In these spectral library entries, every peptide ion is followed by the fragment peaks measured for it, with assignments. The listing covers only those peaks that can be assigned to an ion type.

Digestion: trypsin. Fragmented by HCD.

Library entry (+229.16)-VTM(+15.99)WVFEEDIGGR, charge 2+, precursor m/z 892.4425
> (112.086, 6) <imm. R-NH3>
> (120.080, 11) <imm. F>
> (158.091, 12) <y1-NH3>
> (159.090, 11) <imm. W>
> (175.118, 22) <y1>
> (215.112, 5) <y2-NH3>
> (230.169, 96) <tag ion>
> (232.139, 5) <y2>
> (272.134, 14) <y3-NH3>
> (277.117, 6) <internal-FE>
> (289.160, 11) <y3>
> (301.242, 44) <a1>
> (329.236, 40) <b1>
> (385.217, 9) <y4-NH3>
> (402.243, 100) <y4>
> (402.288, 11) <a2>
> (430.284, 27) <b2>
> (500.244, 4) <y5-NH3>
> (513.320, 22) <b3-CH4SO>
> (517.269, 17) <y5>
> (521.185, 8) <internal-FEED>
> (577.318, 9) <b3>
> (646.310, 17) <y6>
> (699.397, 28) <b4-CH4SO>
> (763.395, 9) <b4>
> (775.351, 6) <y7>
> (798.465, 32) <b5-CH4SO>
> (860.441, 79) <p-CH4SO++>
> (862.461, 7) <b5>
> (922.418, 18) <y8>
> (945.531, 12) <b6-CH4SO>
> (1021.487, 17) <y9>
> (1074.574, 11) <b7-CH4SO>
> (1190.536, 7) <y10-NH3>
> (1207.564, 18) <y10>
> (1290.600, 19) <y11-CH4SO>
> (1318.641, 24) <b9-CH4SO>
> (1382.633, 4) <b9>
> (1391.649, 36) <y12-CH4SO>
Confidence: very high, 99%